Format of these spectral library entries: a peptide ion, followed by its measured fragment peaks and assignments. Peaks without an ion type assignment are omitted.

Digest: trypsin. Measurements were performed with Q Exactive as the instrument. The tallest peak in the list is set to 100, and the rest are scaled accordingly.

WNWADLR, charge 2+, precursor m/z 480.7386
774.38:17 = y6
660.34:27 = y5
474.27:19 = y4
403.23:5 = y3
301.13:4 = b2
288.20:100 = y2
284.10:20 = b2-NH3
229.12:6 = y4-NH3 2+
175.12:31 = y1
159.09:77 = Imm-W
158.09:6 = y1-NH3
Probability: 99%